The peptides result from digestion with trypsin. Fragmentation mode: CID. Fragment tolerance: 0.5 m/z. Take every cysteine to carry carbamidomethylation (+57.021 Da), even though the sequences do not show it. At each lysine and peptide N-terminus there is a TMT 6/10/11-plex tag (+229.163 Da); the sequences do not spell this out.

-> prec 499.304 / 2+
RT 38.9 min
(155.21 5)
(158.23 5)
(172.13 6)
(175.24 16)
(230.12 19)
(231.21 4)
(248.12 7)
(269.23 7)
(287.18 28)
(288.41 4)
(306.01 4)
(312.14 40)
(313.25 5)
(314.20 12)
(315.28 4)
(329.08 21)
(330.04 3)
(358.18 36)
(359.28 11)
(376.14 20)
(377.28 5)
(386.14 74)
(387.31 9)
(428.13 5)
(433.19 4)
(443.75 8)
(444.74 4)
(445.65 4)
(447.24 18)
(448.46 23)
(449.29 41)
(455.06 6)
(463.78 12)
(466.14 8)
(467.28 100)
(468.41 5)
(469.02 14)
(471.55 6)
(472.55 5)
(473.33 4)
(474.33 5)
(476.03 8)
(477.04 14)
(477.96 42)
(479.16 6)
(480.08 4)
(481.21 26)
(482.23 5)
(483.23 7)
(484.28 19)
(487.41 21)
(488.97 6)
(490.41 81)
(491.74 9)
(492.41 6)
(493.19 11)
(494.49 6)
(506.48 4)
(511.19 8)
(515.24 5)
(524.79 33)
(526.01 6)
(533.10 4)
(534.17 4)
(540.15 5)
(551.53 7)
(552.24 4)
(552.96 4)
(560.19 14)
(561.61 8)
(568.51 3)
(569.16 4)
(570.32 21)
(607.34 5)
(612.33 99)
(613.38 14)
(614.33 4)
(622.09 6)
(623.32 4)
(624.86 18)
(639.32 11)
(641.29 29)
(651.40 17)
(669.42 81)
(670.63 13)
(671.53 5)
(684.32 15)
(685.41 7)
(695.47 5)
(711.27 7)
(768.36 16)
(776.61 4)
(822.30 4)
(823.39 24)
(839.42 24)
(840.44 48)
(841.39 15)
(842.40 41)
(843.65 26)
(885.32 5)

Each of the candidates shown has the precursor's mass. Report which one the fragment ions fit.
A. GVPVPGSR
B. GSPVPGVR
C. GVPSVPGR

C
Matched ions (b and y): 8 for A, 8 for B and 12 for C.

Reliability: 98%
What each peak is: y1 (175.24), b1 (287.18), y3-NH3 (312.14), y3 (329.08), a2 (358.18), b2 (386.14), b2 iso1 (387.31), b3 (483.23), parent-H2O^2+ (490.41), y5 (515.24), b4-H2O (552.24), b4 (570.32), y6 (612.33), y6 iso1 (613.38), b5-H2O (651.40), b5 (669.42), b7 (823.39)